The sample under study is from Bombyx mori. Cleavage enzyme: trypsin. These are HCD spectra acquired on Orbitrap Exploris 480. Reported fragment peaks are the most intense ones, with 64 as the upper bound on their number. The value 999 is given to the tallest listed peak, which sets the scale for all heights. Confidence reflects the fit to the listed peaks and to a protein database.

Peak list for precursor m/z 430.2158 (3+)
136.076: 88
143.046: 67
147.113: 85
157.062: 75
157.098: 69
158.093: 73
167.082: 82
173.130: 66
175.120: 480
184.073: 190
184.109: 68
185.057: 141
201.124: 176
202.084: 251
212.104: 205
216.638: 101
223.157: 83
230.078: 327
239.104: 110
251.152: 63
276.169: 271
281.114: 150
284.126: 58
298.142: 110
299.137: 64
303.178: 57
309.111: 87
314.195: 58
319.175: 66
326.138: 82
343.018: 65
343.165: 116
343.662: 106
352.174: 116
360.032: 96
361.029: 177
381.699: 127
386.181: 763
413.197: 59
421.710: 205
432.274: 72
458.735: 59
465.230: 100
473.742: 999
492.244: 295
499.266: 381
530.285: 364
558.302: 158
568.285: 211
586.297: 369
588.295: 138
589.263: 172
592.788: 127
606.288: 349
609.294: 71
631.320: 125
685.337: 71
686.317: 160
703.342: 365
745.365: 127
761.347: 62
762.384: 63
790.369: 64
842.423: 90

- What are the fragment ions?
  175.120 -> y1 +R, 432.274 -> y3 +TR, 216.638 -> y3++, 762.384 -> y6 +NSE, 381.699 -> y6++, 473.742 -> y8++ +SP, 530.285 -> y9++ +L, 230.078 -> b2 +ND, 343.165 -> b3 +L, 158.093 -> y1-NH3, 314.195 -> y2-NH3, 631.320 -> y5-NH3, 745.365 -> y6-NH3, 842.423 -> y7-NH3, 421.710 -> y7-NH3++, 465.230 -> y8-NH3++, 326.138 -> b3-NH3, 202.084 -> a2, 299.137 -> internal SPN

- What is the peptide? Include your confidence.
  NDLSPNSETRR
Certainty: 0.95

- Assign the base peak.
  mz=473.742; ion=y8++; description=the last 8 residues (SPNSETRR), charge 2+

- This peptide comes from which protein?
  Vitellogenin (VG, Q27309), residues 1174 to 1184; the same sequence is also encoded elsewhere (other genes: 1).